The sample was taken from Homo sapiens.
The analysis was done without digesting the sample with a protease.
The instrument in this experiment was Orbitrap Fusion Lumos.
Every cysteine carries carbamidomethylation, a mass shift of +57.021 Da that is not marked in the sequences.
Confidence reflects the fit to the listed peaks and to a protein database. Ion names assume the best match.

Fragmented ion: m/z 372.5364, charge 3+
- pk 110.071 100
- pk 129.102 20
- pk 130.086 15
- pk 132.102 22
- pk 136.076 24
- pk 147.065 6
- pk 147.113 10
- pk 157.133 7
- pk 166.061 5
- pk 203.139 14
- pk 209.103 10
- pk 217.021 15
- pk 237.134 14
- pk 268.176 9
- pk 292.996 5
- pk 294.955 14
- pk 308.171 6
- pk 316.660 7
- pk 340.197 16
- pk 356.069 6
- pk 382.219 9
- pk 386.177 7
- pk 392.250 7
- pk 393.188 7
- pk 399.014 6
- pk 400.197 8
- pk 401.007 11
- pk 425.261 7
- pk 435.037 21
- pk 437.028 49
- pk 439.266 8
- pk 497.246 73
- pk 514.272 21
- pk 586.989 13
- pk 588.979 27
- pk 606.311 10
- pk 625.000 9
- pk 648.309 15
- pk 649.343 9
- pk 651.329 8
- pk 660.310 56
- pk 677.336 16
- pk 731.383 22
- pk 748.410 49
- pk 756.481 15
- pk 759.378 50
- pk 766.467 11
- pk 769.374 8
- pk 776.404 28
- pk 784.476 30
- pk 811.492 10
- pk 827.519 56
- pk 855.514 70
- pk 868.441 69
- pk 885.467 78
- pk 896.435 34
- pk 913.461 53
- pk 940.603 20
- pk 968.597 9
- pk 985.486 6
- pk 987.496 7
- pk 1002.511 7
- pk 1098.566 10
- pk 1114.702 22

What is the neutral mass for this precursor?
1114.587 Da = 3 × (m/z − 1.00728).

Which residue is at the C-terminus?
L/I = leucine or isoleucine.

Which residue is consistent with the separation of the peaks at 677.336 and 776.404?
Delta = 99.068; match: valine (V) (residue mass 99.068).

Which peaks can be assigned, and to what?
- y1+, 132.102
- y2+, 203.139
- y3+, 340.197
- y4+, 439.266
- y8+, 987.496
- b4+, 514.272
- b5+, 677.336
- b6+, 776.404
- b7+, 913.461
- b2-NH3+, 268.176
- b3-NH3+, 382.219
- b4-NH3+, 497.246
- b5-NH3+, 660.310
- b6-NH3+, 759.378
- b7-NH3+, 896.435
- a5+, 649.343
- a6+, 748.410
- a7+, 885.467
- int VHA, 308.171
- int RND, 386.177
- int YVH, 400.197
- immonium H, 110.071
- immonium Y, 136.076

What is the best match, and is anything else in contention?
KRNDYVHAL (confidence 99%)

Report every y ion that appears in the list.
y1, y2, y3, y4 and y8.

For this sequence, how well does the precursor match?
The theoretical m/z is 372.5367, which gives an error of -0.9 ppm.

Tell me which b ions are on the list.
b4, b5, b6 and b7.